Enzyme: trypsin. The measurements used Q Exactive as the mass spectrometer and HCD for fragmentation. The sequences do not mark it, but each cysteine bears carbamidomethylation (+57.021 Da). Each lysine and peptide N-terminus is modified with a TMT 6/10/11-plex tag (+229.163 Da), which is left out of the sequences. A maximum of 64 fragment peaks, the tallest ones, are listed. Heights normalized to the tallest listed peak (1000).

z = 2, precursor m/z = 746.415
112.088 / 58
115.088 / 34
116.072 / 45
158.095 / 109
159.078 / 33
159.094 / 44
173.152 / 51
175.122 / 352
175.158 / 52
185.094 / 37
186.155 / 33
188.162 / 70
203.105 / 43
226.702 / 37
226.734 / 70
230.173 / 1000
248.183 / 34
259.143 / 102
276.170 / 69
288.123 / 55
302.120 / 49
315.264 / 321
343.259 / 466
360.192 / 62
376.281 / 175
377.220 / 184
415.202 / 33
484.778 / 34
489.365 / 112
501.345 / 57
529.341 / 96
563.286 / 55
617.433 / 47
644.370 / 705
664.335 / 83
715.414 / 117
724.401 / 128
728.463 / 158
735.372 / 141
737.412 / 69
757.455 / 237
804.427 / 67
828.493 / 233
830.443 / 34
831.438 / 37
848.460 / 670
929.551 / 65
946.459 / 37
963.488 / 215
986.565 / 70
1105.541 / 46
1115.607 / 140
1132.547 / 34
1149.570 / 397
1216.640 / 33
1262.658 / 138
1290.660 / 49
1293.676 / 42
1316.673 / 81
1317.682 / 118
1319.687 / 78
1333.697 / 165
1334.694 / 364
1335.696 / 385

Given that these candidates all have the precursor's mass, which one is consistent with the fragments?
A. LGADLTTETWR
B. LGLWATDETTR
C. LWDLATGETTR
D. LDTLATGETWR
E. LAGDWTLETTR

Selected: C, LWDLATGETTR.

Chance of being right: 99%
Interpreted peaks:
112.088,immonium R-NH3
158.095,y1-NH3
159.078,TG internal
159.094,immonium W
175.122,y1
185.094,TT-H2O internal
203.105,TT internal
230.173,whole tag
259.143,y2-NH3
276.170,y2
288.123,TGE internal
302.120,WD internal
315.264,a1
343.259,b1
360.192,y3-NH3
377.220,y3
415.202,WDL internal
501.345,a2
529.341,b2
563.286,y5
644.370,b3
664.335,y6
735.372,y7
737.412,precursor-H2O²⁺
757.455,b4
828.493,b5
830.443,y8-H2O
831.438,y8-NH3
848.460,y8
946.459,y9-NH3
963.488,y9
986.565,b7
1115.607,b8
1132.547,y10-NH3
1149.570,y10